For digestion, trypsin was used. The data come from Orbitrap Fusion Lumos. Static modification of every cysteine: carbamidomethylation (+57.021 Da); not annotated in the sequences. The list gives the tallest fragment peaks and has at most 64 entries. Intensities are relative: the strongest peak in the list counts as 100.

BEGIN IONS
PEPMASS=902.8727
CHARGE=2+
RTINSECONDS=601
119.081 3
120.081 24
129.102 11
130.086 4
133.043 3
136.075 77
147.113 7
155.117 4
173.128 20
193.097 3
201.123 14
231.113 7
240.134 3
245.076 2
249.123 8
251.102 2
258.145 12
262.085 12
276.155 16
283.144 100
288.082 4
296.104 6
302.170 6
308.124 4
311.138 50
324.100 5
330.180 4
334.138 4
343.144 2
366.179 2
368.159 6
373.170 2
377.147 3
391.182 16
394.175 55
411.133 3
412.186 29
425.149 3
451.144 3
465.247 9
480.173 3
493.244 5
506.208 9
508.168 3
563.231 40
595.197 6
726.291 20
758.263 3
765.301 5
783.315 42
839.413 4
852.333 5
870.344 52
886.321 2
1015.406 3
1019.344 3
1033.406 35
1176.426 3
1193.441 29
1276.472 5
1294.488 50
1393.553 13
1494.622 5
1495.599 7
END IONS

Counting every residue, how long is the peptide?
Residues: 15.

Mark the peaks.
mz,ion
147.113,y1 +K
276.155,y2 +E
391.182,y3 +D
506.208,y4 +D
563.231,y5 +G
726.291,y6 +Y
783.315,y7 +G
870.344,y8 +S
1033.406,y9 +Y
1193.441,y10 +C
1294.488,y11 +T
1393.553,y12 +V
311.138,b2 +YF
412.186,b3 +T
129.102,y1-H2O
130.086,y1-NH3
258.145,y2-H2O
373.170,y3-H2O
765.301,y7-H2O
852.333,y8-H2O
1015.406,y9-H2O
1276.472,y11-H2O
394.175,b3-H2O
493.244,b4-H2O
283.144,a2
173.128,int. TV-CO
201.123,int. TV
231.113,int. FT-H2O
245.076,int. DE
249.123,int. FT
251.102,int. YS
262.085,int. TC
288.082,int. GDD
296.104,int. CY-CO
302.170,int. TVT
308.124,int. YSG
324.100,int. CY
411.133,int. CYS
425.149,int. TCY
451.144,int. YGDD
120.081,F immonium
133.043,C(cam) immonium
136.075,Y immonium

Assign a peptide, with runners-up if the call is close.
YFTVTCYSGYGDDEK
Conf.: firm
Next best: n/a

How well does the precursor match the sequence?
The expected m/z is 902.8722, making the error +0.6 ppm.

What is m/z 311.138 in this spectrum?
The m/z 311.138 peak is b2, meaning the first 2 residues (YF), charge 1+.